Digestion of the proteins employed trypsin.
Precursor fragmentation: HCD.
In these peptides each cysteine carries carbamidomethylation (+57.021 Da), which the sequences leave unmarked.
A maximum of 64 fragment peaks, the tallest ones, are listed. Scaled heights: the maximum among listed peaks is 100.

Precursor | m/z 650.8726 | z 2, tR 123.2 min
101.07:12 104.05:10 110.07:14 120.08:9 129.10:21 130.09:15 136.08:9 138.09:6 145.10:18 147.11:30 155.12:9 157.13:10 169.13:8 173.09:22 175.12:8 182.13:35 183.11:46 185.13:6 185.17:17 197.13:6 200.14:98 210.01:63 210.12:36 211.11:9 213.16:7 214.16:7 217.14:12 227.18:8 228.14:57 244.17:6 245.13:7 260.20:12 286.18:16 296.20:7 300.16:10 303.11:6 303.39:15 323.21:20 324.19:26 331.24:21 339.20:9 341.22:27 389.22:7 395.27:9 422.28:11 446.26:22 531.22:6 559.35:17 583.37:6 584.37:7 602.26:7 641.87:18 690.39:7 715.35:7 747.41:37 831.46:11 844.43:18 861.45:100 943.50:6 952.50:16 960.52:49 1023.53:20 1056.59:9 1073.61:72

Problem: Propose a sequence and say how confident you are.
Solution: QVLVNGMLDALK - secure, 99%

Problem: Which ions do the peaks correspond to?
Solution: 101.07 a1 | 104.05 imm M | 129.10 y1-H2O | 130.09 y1-NH3 | 147.11 y1 | 157.13 internal AL-CO | 185.13 internal AL | 185.17 internal VL-CO | 200.14 a2 | 210.12 b2-H2O | 211.11 b2-NH3 | 213.16 internal VL | 217.14 internal ML-CO | 228.14 b2 | 245.13 internal ML | 260.20 y2 | 300.16 internal LDA | 303.11 internal NGM | 323.21 b3-H2O | 324.19 b3-NH3 | 331.24 y3 | 341.22 b3 | 422.28 b4-H2O | 446.26 y4 | 559.35 y5 | 641.87 prec-H2O^2 | 690.39 y6 | 747.41 y7 | 844.43 y8-NH3 | 861.45 y8 | 943.50 y9-NH3 | 952.50 b9-H2O | 960.52 y9 | 1023.53 b10-H2O | 1073.61 y10